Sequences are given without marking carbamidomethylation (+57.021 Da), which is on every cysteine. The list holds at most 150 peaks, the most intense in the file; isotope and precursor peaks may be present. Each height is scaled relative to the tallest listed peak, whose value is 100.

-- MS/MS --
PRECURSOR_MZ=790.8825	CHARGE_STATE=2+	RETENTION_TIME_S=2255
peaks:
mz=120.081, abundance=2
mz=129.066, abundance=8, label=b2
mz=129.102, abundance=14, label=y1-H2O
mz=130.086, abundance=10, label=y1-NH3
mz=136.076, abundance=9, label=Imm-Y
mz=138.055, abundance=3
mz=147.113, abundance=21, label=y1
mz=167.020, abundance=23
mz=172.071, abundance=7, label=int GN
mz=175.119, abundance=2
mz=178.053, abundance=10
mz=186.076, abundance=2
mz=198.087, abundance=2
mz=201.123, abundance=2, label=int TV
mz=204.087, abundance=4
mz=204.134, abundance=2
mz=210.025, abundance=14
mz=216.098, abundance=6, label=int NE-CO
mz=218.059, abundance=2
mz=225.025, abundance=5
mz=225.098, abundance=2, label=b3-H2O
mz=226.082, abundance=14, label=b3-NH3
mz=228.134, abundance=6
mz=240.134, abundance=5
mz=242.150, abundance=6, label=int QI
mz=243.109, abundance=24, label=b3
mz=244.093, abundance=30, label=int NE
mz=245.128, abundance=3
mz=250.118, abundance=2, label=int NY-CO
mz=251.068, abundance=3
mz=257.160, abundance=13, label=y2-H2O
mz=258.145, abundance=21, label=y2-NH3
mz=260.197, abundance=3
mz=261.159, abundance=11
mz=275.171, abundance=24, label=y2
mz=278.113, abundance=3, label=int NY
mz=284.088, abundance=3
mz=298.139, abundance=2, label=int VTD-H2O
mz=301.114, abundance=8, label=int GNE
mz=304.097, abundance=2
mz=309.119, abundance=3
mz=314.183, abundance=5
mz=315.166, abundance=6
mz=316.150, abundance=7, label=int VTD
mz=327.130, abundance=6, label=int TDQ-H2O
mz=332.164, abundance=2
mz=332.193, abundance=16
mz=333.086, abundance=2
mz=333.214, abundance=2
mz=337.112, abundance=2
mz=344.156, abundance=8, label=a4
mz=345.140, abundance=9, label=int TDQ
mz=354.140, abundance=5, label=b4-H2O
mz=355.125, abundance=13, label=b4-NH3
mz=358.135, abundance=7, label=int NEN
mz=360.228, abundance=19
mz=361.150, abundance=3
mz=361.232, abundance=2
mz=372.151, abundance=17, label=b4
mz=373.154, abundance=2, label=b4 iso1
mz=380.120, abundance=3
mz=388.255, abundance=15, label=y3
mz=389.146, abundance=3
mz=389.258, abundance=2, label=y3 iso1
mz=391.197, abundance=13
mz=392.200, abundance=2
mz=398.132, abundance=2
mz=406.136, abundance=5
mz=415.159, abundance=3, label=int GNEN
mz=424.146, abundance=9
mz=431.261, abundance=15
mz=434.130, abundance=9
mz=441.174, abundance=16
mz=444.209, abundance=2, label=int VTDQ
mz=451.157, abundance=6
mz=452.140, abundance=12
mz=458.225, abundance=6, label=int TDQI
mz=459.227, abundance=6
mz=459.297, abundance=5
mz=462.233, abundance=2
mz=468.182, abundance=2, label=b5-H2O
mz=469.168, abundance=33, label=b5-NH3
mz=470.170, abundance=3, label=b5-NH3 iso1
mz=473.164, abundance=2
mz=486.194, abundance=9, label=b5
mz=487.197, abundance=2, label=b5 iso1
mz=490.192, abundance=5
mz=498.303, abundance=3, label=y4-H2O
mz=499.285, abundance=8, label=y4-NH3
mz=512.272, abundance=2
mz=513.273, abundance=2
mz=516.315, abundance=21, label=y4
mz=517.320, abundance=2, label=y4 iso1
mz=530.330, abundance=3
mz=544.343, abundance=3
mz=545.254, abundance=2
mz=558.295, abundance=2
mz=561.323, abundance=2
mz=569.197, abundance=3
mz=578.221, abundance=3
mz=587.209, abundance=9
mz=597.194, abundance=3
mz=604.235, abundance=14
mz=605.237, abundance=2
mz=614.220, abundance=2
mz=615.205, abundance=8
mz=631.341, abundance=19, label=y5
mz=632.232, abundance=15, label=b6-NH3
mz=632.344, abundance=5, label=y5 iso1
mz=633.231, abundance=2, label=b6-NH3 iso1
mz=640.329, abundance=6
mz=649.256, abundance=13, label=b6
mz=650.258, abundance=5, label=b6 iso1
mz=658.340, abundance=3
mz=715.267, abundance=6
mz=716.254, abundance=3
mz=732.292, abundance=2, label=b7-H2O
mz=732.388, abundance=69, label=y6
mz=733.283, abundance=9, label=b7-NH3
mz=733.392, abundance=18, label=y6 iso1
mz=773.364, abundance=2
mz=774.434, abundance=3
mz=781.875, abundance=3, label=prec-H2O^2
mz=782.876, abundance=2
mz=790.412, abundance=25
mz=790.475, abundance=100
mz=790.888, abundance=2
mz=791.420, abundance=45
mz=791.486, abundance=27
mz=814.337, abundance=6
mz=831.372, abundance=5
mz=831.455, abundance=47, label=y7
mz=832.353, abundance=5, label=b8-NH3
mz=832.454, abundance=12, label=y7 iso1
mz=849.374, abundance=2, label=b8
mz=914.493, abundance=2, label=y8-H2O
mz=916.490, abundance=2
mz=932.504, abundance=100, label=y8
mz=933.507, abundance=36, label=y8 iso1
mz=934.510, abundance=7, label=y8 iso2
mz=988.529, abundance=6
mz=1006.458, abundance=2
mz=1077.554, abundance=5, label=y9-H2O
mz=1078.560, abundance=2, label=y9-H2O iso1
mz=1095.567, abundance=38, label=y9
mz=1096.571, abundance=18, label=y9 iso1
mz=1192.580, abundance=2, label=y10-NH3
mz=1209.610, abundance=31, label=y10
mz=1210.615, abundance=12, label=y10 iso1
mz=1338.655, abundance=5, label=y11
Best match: AGNENYTVTDQIQK, probability 99%
Molecular formula: C66H105N19O26 | Calculated mass: 1579.7478 Da | Matched intensity: 60% | Protein match: Peptidase M24 domain-containing protein (PLOB_00022134, A0ABN8NMC5) | Species: Porites lobata | Order taken from the database: A1-G2

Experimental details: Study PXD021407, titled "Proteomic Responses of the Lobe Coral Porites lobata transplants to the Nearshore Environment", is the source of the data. In terms of species, the sample is from Porites lobata. Reciprocal transplant experiment with lobe coral colonies from a polluted nearshore site and a less polluted offshore site, testing whether the populations are locally adapted. Fragments of three colonies per population were back- or cross-transplanted for 30 days (4 origin-by-site treatments) and the coral host proteome was compared. The sample: material: coral fragment; extract: host S9 post-mitochondrial protein fraction, tryptic digest. The peptides come from proteins digested with trypsin. Instrument = Q Exactive; fragmentation = HCD.